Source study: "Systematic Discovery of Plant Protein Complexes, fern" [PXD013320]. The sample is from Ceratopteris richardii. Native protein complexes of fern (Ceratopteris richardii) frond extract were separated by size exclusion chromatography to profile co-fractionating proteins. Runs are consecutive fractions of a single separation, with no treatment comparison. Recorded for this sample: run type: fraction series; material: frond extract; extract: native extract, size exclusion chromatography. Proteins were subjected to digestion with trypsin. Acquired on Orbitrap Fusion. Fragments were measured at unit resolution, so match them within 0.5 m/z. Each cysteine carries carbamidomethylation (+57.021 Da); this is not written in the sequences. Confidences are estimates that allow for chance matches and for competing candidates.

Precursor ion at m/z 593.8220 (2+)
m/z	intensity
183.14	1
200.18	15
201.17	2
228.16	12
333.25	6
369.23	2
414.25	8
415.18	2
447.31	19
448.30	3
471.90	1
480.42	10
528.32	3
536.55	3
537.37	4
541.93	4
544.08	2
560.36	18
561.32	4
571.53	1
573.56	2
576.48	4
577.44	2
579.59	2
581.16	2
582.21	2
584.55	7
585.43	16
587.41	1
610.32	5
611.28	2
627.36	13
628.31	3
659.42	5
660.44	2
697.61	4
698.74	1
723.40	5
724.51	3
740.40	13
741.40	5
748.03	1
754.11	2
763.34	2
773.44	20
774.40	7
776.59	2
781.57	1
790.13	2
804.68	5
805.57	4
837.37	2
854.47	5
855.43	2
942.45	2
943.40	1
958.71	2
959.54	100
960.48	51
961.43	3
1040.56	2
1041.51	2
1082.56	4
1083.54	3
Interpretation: NIWNVINWK
Match confidence: 99%
Also possible: none
Modified residues: none | Molecular formula: C57H83N15O13 | Theoretical neutral mass: 1185.6295 Da | Explained intensity: 78% | Backbone bonds with an ion: 7 of 8 | Taxon: Ceratopteris richardii | Precursor neutral mass: 1185.629 Da
Peak assignments: y2+ = 333.25, y3+ = 447.31, y4+ = 560.36, y5+ = 659.42, y6+ = 773.44, y7+ = 959.54, y7++ = 480.42, b2+ = 228.16, b3+ = 414.25, b4+ = 528.32, b5+ = 627.36, b6+ = 740.40, b7+ = 854.47, b8+ = 1040.56, y7-NH3+ = 942.45, b5-NH3+ = 610.32, b6-NH3+ = 723.40, b7-NH3+ = 837.37, a2+ = 200.18, b3+ 13C = 415.18, y3+ 13C = 448.30, y4+ 13C = 561.32, b5-NH3+ 13C = 611.28, b5+ 13C = 628.31, y5+ 13C = 660.44, b6+ 13C = 741.40, y6+ 13C = 774.40, b7+ 13C = 855.43, y7-NH3+ 13C = 943.40, y7+ 13C = 960.48